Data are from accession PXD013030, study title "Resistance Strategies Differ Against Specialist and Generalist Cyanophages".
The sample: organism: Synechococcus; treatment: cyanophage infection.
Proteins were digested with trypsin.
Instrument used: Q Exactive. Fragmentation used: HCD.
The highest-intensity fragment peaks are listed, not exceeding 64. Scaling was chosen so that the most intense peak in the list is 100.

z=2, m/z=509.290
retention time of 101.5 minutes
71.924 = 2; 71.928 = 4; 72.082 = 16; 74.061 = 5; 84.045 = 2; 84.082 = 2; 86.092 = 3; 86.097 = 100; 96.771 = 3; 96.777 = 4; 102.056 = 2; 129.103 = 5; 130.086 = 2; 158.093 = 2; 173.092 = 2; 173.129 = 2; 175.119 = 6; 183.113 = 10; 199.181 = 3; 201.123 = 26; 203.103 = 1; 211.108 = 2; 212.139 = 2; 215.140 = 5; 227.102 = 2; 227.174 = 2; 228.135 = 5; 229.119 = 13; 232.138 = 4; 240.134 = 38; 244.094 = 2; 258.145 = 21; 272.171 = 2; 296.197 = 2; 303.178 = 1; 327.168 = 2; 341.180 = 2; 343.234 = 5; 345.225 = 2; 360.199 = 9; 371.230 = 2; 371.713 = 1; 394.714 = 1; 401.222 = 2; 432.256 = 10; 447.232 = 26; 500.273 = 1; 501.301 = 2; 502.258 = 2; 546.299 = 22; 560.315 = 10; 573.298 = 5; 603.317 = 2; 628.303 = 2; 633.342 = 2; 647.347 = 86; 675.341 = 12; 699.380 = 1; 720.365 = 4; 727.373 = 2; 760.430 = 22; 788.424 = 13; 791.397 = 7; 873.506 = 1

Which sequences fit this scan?
GSLITVSGGAR
Estimated probability: 0.99

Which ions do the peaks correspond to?
72.08 is V immonium | 74.06 is T immonium | 86.10 is L/I immonium | 158.09 is y1-NH3 | 173.13 is internal SL-CO | 175.12 is y1 | 183.11 is internal SL-H2O | 199.18 is internal LI-CO | 201.12 is internal SL | 215.14 is internal IT | 227.17 is internal LI | 240.13 is b3-H2O | 258.15 is b3 | 303.18 is y3 | 343.23 is a4 | 360.20 is y4 | 371.23 is b4 | 371.71 is y8-H2O++ | 447.23 is y5 | 546.30 is y6 | 647.35 is y7 | 760.43 is y8

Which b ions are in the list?
b3 and b4.